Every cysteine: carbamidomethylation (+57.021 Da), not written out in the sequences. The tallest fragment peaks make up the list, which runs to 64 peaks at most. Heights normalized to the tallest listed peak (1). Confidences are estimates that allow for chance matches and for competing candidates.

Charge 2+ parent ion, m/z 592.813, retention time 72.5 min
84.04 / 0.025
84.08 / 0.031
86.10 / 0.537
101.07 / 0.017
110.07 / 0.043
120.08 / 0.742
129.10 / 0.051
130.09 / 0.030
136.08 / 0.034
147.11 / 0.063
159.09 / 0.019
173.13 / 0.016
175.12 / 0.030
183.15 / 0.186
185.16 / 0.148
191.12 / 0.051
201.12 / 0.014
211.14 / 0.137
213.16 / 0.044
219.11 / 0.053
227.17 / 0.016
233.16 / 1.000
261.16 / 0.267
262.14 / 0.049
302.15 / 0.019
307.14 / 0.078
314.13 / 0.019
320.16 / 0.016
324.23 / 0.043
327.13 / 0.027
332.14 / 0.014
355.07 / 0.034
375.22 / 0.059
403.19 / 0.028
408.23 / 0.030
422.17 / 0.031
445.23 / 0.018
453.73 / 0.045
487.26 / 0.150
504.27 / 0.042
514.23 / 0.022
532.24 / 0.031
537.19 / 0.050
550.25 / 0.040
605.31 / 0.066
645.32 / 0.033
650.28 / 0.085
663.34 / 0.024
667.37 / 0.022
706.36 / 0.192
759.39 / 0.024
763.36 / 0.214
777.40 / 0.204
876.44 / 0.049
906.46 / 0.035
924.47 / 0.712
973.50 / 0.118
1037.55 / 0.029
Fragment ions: y(1) = 147.11; y(2) = 262.14; y(3) = 375.22; y(4) = 504.27; y(5) = 605.31; y(6) = 706.36; y(7) = 777.40; y(8) = 924.47; y(9) = 1037.55; b(2) = 261.16; b(3) = 408.23; y(1)-18 = 129.10; y(1)-17 = 130.09; y(7)-18 = 759.39; y(8)-18 = 906.46; y(8)-18^2 = 453.73; a(2) = 233.16; internal-FA-28 = 191.12; internal-FA = 219.11; internal-FAT-18 = 302.15; internal-TTE-18 = 314.13; internal-FAT = 320.16; internal-TTE = 332.14; internal-TTEI = 445.23; imm. E-18 = 84.04; imm. K-17 = 84.08; imm. L/I = 86.10; imm. F = 120.08
First choice: FIFATTEIDK (confidence 99%)
Chemical formula: C56H85N11O17
Monoisotopic mass: 1183.6125 Da
Bond coverage: 9 of 9
Measured neutral mass: 1183.611 Da
Order not shown by the fragments: none
Likely co-fragmented peptide: VIPIIIDDCK (2+), giving b(2) = 213.16; y(2) = 307.14; y(3) = 422.17; y(4) = 537.19; y(5) = 650.28; y(6) = 763.36; y(8) = 973.50

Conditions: organism=Methylocystis hydrogenophila. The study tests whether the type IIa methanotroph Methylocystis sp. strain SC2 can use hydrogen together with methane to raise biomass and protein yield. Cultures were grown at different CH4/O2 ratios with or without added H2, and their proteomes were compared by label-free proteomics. Sample conditions: strain: SC2; material: cells. Digestion of the proteins employed trypsin. Run on Q Exactive.